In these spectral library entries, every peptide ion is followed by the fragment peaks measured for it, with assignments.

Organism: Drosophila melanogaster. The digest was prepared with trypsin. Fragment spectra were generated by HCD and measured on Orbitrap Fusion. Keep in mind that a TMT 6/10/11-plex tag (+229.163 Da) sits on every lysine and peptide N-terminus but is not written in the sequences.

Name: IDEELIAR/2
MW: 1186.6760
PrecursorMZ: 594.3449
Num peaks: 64
120.0806 6
136.0756 4
158.0921 10 y1-NH3
159.0914 5
173.1492 4
175.1186 48 y1
176.1592 6
186.1526 5
188.1593 7
229.1289 9 y2-NH3
229.1663 4
230.1696 100 tag ion
246.1555 5 y2
248.1801 12
273.2117 9
285.0089 3
301.2066 4
301.2430 7
315.2584 11 a1
317.2014 5
329.2378 9
342.2126 4 y3-NH3
343.2532 12 b1
374.1184 6 int(DEE)
376.2746 32
457.2958 9
458.2797 20 b2
472.3228 16 y4
486.2864 3
487.2023 5 int(DEEL)
489.3585 9
523.3426 4
545.3116 11
585.3837 3
585.8829 16
587.3222 15 b3
590.2977 4
601.3653 10 y5
615.4012 3
654.8201 5
688.3694 9 a4
689.3289 4
698.4385 3
700.4174 3
716.3645 55 b4
730.4077 28 y6
801.4540 8 a5
829.4488 54 b5
842.5299 4
845.4345 18 y7
883.5421 3
942.5327 16 b6
958.5186 8
1012.5292 5
1012.6327 3
1013.5701 4 b7
1013.6318 5
1015.5389 5
1015.6407 5
1029.5549 22
1030.5547 42
1030.6534 4
1032.5613 31
1033.6487 5
Conf.: firm

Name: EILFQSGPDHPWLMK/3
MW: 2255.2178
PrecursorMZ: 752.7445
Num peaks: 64
120.0805 11 imm F
125.0707 8
159.0913 4 imm W
175.1185 4
188.1592 4
213.0864 8 int(PD)
225.0976 4
230.1128 4
230.1695 54 tag ion
235.1182 7 int(HP)
236.0659 5
248.1800 5
256.1436 21 int(PW-CO)
270.1077 7 int(GPD)
276.1335 4 int(FQ)
284.1384 29 int(PW)
322.1499 7
331.2168 12 a1
350.1446 5 int(PDH)
357.1393 5 int(SGPD)
359.2116 39 b1
376.2744 55 y1
379.1710 7
397.2220 15 int(PWL)
407.1665 4 int(GPDH)
444.3005 11 a2
452.2679 8 y5(2+)
466.2031 7
472.2954 40 b2
494.1975 5
507.3146 67 y2
511.7922 10
523.3425 4
557.3843 7 a3
585.3791 72 b3
620.3984 74 y3
622.3969 5
654.3489 5
654.8503 6
655.3501 6 y9(2+)
663.3540 18
663.8554 24
677.3516 13 b10(2+)
677.8533 15 b10(2+) isotope
704.4515 6 a4
732.4473 48 b4
749.4739 7
804.9203 5
805.4214 7
806.4774 43 y4
819.4197 4
832.5107 9 a5
860.5056 37 b5
893.4705 4
903.5299 100 y5
929.5262 4 b6-H2O
947.5376 21 b6
986.5494 7 b7-H2O
1004.5587 20 b7
1051.0536 4
1216.6371 43 b9
1325.7001 4 a10
1326.7039 6 a10 isotope
1353.6970 5 b10
Conf.: firm

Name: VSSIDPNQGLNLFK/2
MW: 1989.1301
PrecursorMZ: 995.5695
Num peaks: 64
120.0804 2 imm F
173.1490 3
173.3906 3
175.1183 8
176.1591 6
186.1525 2
188.1592 4
212.1026 2 int(PN)
230.1694 88 tag ion
248.1802 4
273.2110 2
282.1801 2
301.2425 22 a1
329.2374 27 b1
340.1608 2 int(PNQ)
343.2528 3
376.2743 35 y1
386.2582 2
416.2695 16 b2
475.3062 5 a3
485.2908 7 b3-H2O
493.2375 2
503.3009 30 b3
510.2663 2 int(PNQGL)
523.3422 26 y2
588.3901 8 a4
598.3740 2 b4-H2O
616.3844 13 b4
625.3102 2
636.4256 13 y3
659.4266 5
713.4023 2 b5-H2O
731.4113 100 b5
737.3919 2
750.4666 12 y4
863.5536 3 y5
920.5733 17 y6
942.5068 7 b7
978.5504 2
987.0571 2 parent-NH3(2+)
987.5563 7
1031.6094 2 y7-NH3
1032.6111 3 y7-NH3 isotope
1048.6288 2 y7
1049.6350 4
1070.5587 2 b8
1102.5991 2
1104.6071 2
1127.5853 5 b9
1163.6804 2
1173.6479 2
1241.6661 2
1242.6986 7 y9-NH3
1259.7263 28 y9
1260.7288 36 y9 isotope
1354.7115 3 b11
1355.7120 6
1358.7261 2
1374.7502 2 y10
1375.7576 4
1662.8926 2
1833.0037 4
1834.0062 5
1928.2037 2
Conf.: firm

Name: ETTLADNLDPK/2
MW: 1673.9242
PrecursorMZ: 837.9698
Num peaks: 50
173.1493 1
175.1185 2
176.1592 2
186.1524 2
188.1593 2
230.1695 33 tag ion
231.0605 1
248.1801 2
298.1744 1
315.2014 2
317.2012 1
318.2118 1
331.2168 7 a1
359.2115 11 b1
376.2744 10 y1
386.2585 1
388.0980 1
416.2324 1
432.2641 2 a2
460.2591 7 b2
472.3244 1
473.3269 100 y2
516.1553 1
517.2805 3
533.3115 3 a3
543.2955 2 b3-H2O
561.3063 13 b3
588.3541 2 y3
630.3640 1
646.3953 4 a4
656.3797 3 b4-H2O
674.3901 10 b4
745.4269 6 b5
815.4805 3 y5
820.4667 1
860.4537 14 b6
930.5136 1 y6
946.5011 1 a7
974.4962 6 b7
1001.5419 1 y7
1002.5450 1 y7 isotope
1087.5793 3 b8
1088.5830 3 b8 isotope
1184.5972 1 b9-H2O
1185.5869 3 b9-NH3
1202.6062 15 b9
1203.6093 15 b9 isotope
1517.8043 1
1518.8018 1
1520.8120 1
Conf.: firm

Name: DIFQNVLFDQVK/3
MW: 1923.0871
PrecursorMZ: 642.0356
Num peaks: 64
120.0806 38 imm F
133.0606 2
169.0969 2
183.1124 3
186.1233 4 int(NV-CO)
214.1181 2 int(NV)
217.0965 2
225.0977 2
226.0816 6
230.1696 18 tag ion
233.1642 7 int(IF-CO)
235.1072 3 int(FD-CO)
243.1082 6 int(QN)
244.0921 6 int(DQ)
248.1800 1
261.1589 4 int(IF)
263.1019 6 int(FD)
273.2117 1
276.1336 3 int(FQ)
280.1284 4
293.1988 4
297.1547 2
303.1774 6
311.6908 2
345.1961 15 b1
359.2480 1 y1-NH3
367.2064 9
373.1495 5
376.1857 3 int(LFD)
376.2745 85 y1
391.1600 5 int(FDQ)
415.7143 3
424.2279 10
427.1964 2
430.2850 9 a2
451.7524 2
458.2800 55 b2
459.7645 1
473.7618 8
475.3427 46 y2
577.3531 4 a3
585.3918 3 y3-H2O
586.3745 21 y3-NH3
603.4012 31 y3
605.3480 55 b3
622.3743 7
700.4178 2 y4-H2O
701.3984 3 y4-NH3
705.4116 7 a4
718.4280 37 y4
733.4063 57 b4
802.4272 2
819.4544 12 a5
830.4227 3 b5-NH3
846.4445 1
847.4487 100 b5
865.4961 38 y5
918.5228 9 a6
929.4906 2 b6-NH3
946.5173 33 b6
978.5800 14 y6
1059.6008 9 b7
1060.6035 9 b7 isotope
1322.7012 2
Conf.: firm

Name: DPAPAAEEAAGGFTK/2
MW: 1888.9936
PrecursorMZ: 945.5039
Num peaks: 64
169.0967 7 int(PA)
176.1593 7
186.1525 4
188.1592 6
230.1695 76 tag ion
240.1335 7 int(APA)
248.1800 12
273.2116 24
317.2010 6 a1
337.1859 4 int(PAPA)
345.1960 100 b1
369.1755 8 int(PAAE)
376.2744 27 y1
383.1608 12
388.2382 5
416.2328 7
442.2484 17 b2
477.3217 20 y2
485.2905 29 a3
498.2182 7 int(PAAEE)
513.2854 39 b3
517.2797 4
545.2751 11
569.2548 6 int(PAAEEA)
571.2396 8
624.3898 7 y3
653.3810 6 a5
659.3181 9
672.2874 11
681.3746 12 b5
681.4113 14 y4
689.3613 4 y12(2+)
716.3393 20
738.4327 33 y5
752.4115 8 b6
801.4283 12
809.4697 25 y6
829.4232 26
835.3511 9
880.5070 23 y7
881.4542 8 b7
895.4249 5
900.4987 4
928.4908 16
936.4960 4 parent-H2O(2+)
937.4365 4
963.4086 10
1009.5489 19 y8
1010.4954 11 b8
1056.5488 13
1062.4772 8
1081.5326 8 b9
1138.5906 13 y9
1152.5710 6 b10
1209.6322 10 y10
1219.6091 6
1220.5900 4
1280.6633 5 y11
1346.6254 4
1377.7169 25 y12
1388.6794 5
1545.8060 18 y14
1731.8685 5
1732.8712 9
Conf.: firm